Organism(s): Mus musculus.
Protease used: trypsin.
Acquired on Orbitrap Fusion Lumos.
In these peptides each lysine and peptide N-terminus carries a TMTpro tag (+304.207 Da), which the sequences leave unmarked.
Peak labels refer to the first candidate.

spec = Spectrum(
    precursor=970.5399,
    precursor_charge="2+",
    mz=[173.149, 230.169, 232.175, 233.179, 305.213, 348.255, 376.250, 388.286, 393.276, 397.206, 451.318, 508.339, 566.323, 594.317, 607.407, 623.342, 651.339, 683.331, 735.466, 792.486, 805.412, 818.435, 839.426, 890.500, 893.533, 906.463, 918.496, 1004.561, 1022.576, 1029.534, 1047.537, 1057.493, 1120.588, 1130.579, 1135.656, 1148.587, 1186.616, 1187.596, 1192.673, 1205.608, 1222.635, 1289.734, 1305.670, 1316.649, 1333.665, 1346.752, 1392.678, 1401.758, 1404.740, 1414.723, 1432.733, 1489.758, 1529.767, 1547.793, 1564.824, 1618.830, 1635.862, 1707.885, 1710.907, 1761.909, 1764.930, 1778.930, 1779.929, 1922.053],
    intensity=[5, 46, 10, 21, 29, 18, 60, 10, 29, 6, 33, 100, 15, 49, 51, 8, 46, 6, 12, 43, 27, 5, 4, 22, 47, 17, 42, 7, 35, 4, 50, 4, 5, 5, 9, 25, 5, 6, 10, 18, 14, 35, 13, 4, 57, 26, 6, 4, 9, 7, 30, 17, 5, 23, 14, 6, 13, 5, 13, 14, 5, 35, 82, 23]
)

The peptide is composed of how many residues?
Residues: 13.

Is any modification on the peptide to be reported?
Yes, the following: dioxidation on W2.

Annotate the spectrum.
ion	m/z
y1	451.318
y2	508.339
y3	607.407
y4	735.466
y5	792.486
y6	893.533
y7	1022.576
y8	1135.656
y9	1192.673
y10	1289.734
y11	1346.752
y12	1564.824
b1	376.250
b2	594.317
b3	651.339
b5	805.412
b6	918.496
b7	1047.537
b8	1148.587
b9	1205.608
b10	1333.665
b11	1432.733
b12	1489.758
y7-H2O	1004.561
y12-NH3	1547.793
b7-H2O	1029.534
b8-H2O	1130.579
b9-H2O	1187.596
b10-NH3	1316.649
b11-H2O	1414.723
a1	348.255
a2	566.323
a3	623.342
a6	890.500
a8	1120.588
a10	1305.670
a11	1404.740
internal-PGLE	397.206
intact tag	305.213

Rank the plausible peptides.
AW[Dioxidation]GPGLETGQVGK
Estimated probability: 0.90